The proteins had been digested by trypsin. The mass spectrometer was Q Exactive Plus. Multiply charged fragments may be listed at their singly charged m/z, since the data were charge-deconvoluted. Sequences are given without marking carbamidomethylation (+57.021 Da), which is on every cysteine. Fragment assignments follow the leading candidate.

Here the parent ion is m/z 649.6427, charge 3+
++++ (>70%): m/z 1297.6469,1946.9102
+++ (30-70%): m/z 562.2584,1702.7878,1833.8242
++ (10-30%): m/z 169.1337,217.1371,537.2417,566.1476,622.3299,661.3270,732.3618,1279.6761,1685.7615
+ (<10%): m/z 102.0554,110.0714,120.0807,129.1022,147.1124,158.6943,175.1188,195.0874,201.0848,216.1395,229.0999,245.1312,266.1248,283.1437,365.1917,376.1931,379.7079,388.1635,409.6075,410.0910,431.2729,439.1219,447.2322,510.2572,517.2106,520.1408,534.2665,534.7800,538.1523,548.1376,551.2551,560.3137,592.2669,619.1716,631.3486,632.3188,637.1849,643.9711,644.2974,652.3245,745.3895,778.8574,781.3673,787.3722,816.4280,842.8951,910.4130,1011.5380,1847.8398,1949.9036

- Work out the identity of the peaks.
  175.1188  y1
431.2729  y3
216.1395  y3^2
560.3137  y4
631.3486  y5
745.3895  y6
816.4280  y7
787.3722  y13^2
1702.7878  y14
1833.8242  y15
245.1312  b2
778.8574  y13-NH3^2
1685.7615  y14-NH3
842.8951  y14-H2O^2
217.1371  a2
643.9711  prec-NH3^3
1946.9102  prec
102.0554  immonium E

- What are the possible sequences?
  LMENGRWDEANAEKQR
ID confidence: confident, 99%
Could also be: none in contention

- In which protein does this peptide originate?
  Oxysterol-binding protein 1 (OSBP, P22059), residues 723 to 738.

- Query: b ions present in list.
  b2.

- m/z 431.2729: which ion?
  You are looking at y3 at m/z 431.2729, which corresponds to the last 3 residues (KQR), charge 1+.

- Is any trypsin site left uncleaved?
  Cleavage was missed after R6 and K14, for a total of 2.